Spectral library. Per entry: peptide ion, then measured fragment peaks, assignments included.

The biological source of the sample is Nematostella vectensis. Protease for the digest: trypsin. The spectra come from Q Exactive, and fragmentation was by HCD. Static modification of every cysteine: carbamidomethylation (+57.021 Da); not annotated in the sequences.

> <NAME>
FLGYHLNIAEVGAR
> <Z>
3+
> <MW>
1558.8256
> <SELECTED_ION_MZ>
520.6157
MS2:
1. productMz 110.07 ab 32 ion imm. H
2. productMz 116.07 ab 1
3. productMz 120.08 ab 100 ion imm. F
4. productMz 120.09 ab 1
5. productMz 129.10 ab 40 ion int(VG-CO)
6. productMz 130.06 ab 3
7. productMz 132.08 ab 1
8. productMz 133.04 ab 1
9. productMz 136.08 ab 18 ion imm. Y
10. productMz 141.10 ab 4
11. productMz 157.10 ab 5 ion int(VG)
12. productMz 158.09 ab 3 ion y(1)-NH3
13. productMz 159.09 ab 20
14. productMz 175.12 ab 16 ion y(1)
15. productMz 183.11 ab 1
16. productMz 193.10 ab 1
17. productMz 195.09 ab 1
18. productMz 206.06 ab 2
19. productMz 221.13 ab 4
20. productMz 223.16 ab 2 ion int(HL-CO)
21. productMz 224.12 ab 4
22. productMz 226.16 ab 1
23. productMz 233.14 ab 1
24. productMz 233.16 ab 40 ion a(2)
25. productMz 239.11 ab 3
26. productMz 249.12 ab 1
27. productMz 251.15 ab 5 ion int(HL)
28. productMz 258.10 ab 4
29. productMz 261.16 ab 8 ion b(2)
30. productMz 271.18 ab 1
31. productMz 272.18 ab 3
32. productMz 275.12 ab 6
33. productMz 286.15 ab 4 ion y(3)-NH3
34. productMz 288.20 ab 17
35. productMz 301.13 ab 2 ion int(YH)
36. productMz 303.18 ab 12 ion y(3)
37. productMz 307.12 ab 5
38. productMz 324.14 ab 17
39. productMz 340.14 ab 9
40. productMz 357.25 ab 2
41. productMz 358.15 ab 21 ion int(GYH)
42. productMz 359.68 ab 4
43. productMz 397.71 ab 3
44. productMz 402.19 ab 2
45. productMz 402.25 ab 19 ion y(4)
46. productMz 417.25 ab 4
47. productMz 423.22 ab 1 ion b(7) 2+
48. productMz 443.24 ab 3
49. productMz 461.21 ab 4
50. productMz 463.21 ab 2
51. productMz 465.76 ab 4
52. productMz 471.24 ab 6 ion int(LGYH)
53. productMz 480.24 ab 2
54. productMz 505.92 ab 1
55. productMz 513.28 ab 2 ion y(5)-H2O
56. productMz 514.27 ab 2 ion y(5)-NH3
57. productMz 531.29 ab 35 ion y(5)
58. productMz 531.76 ab 5
59. productMz 540.31 ab 15 ion y(10) 2+
60. productMz 542.26 ab 1
61. productMz 568.25 ab 2
62. productMz 584.32 ab 3 ion y(6)-H2O
63. productMz 585.27 ab 6
64. productMz 586.28 ab 1
65. productMz 599.79 ab 6
66. productMz 600.28 ab 4
67. productMz 602.32 ab 22 ion y(6)
68. productMz 608.37 ab 1
69. productMz 608.79 ab 8
70. productMz 612.31 ab 1
71. productMz 617.30 ab 3
72. productMz 632.83 ab 3
73. productMz 641.83 ab 1 ion y(12)-NH3 2+
74. productMz 650.34 ab 14 ion y(12) 2+
75. productMz 670.37 ab 2
76. productMz 684.32 ab 1
77. productMz 692.83 ab 2
78. productMz 693.33 ab 4
79. productMz 694.35 ab 17
80. productMz 698.37 ab 4
81. productMz 699.36 ab 1
82. productMz 701.32 ab 2
83. productMz 701.84 ab 4
84. productMz 702.34 ab 4
85. productMz 705.32 ab 1
86. productMz 706.89 ab 6 ion y(13) 2+
87. productMz 715.41 ab 5 ion y(7)
88. productMz 718.35 ab 1
89. productMz 812.44 ab 1
90. productMz 829.45 ab 21 ion y(8)
91. productMz 840.42 ab 1
92. productMz 841.42 ab 8
93. productMz 845.43 ab 7 ion b(7)
94. productMz 924.48 ab 1
95. productMz 942.53 ab 17 ion y(9)
96. productMz 943.51 ab 7
97. productMz 958.52 ab 2 ion b(8)
98. productMz 1061.51 ab 2
99. productMz 1062.51 ab 3
100. productMz 1079.53 ab 15
END
Certainty: 0.99